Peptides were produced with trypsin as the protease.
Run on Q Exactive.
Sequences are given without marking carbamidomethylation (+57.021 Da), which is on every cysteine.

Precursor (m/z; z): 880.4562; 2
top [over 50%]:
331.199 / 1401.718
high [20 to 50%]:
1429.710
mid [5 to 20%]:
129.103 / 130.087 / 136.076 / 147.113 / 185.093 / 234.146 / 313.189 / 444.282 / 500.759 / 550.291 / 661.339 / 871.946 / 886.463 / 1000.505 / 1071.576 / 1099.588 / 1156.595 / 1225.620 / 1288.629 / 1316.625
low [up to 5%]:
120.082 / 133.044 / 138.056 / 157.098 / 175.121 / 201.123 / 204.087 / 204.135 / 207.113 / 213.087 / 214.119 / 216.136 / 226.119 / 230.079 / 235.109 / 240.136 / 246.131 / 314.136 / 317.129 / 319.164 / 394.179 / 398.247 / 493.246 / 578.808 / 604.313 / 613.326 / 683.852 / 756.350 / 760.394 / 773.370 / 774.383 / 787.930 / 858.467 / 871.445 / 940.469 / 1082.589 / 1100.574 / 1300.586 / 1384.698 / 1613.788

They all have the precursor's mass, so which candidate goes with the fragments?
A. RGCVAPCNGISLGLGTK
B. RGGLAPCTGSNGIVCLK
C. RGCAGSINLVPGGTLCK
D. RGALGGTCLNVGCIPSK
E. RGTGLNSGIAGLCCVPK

D. Matched ions (b and y): 2 for A, 2 for B, 2 for C, 19 for D and 2 for E.

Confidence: very high, 99%
Peak annotations: [(129.10, "y1-H2O+"), (130.09, "y1-NH3+"), (133.04, "immonium C(cam)"), (147.11, "y1+"), (157.10, "internal VG"), (185.09, "internal PS"), (214.12, "internal NV"), (216.14, "y2-H2O+"), (234.15, "y2+"), (313.19, "y3-H2O+"), (317.13, "internal VGC"), (331.20, "y3+"), (398.25, "b4+"), (444.28, "y4+"), (500.76, "b10++"), (550.29, "b11++"), (578.81, "b12++"), (604.31, "y5+"), (661.34, "y6+"), (756.35, "b8-NH3+"), (760.39, "y7+"), (773.37, "b8+"), (858.47, "a9+"), (871.45, "p-H2O++"), (871.95, "p-NH3++"), (886.46, "b9+"), (1000.51, "b10+"), (1071.58, "a11+"), (1099.59, "b11+"), (1156.60, "b12+"), (1288.63, "a13+"), (1316.63, "b13+"), (1401.72, "a14+"), (1429.71, "b14+"), (1613.79, "b16+")]